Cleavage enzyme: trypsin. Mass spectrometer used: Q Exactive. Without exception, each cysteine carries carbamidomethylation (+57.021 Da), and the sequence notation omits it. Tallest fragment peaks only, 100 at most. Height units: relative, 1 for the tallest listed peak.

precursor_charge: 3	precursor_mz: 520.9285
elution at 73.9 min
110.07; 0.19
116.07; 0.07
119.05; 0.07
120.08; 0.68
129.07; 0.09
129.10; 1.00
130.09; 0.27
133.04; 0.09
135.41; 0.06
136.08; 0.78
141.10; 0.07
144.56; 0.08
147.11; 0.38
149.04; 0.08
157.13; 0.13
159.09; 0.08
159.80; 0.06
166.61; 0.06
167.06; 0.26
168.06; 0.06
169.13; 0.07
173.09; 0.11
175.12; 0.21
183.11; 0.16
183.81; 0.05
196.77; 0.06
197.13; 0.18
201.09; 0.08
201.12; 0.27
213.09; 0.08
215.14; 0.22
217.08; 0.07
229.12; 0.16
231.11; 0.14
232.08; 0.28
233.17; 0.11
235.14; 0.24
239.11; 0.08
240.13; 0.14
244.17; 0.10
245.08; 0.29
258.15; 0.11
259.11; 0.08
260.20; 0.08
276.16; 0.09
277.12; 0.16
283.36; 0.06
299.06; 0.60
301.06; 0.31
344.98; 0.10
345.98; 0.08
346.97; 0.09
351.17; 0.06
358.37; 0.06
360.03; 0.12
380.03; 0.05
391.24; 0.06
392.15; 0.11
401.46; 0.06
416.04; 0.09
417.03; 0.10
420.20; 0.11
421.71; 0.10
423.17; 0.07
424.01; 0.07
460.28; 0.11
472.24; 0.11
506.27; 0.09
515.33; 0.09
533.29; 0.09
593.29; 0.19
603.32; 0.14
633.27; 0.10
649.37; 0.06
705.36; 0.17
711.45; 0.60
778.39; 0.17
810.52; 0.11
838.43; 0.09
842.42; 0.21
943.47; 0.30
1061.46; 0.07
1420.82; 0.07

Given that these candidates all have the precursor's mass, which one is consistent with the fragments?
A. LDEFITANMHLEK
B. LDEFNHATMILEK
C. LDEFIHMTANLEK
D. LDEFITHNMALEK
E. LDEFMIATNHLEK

Answer: D, LDEFITHNMALEK.

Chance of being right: 99%
Labelled peaks:
147.11,y(1)
276.16,y(2)
460.28,y(4)
705.36,y(6)
842.42,y(7)
421.71,y(7) 2+
943.47,y(8)
472.24,y(8) 2+
229.12,b(2)
129.10,y(1)-H2O
130.09,y(1)-NH3
258.15,y(2)-H2O
201.12,a(2)
392.15,DEF internal
110.07,imm H
120.08,imm F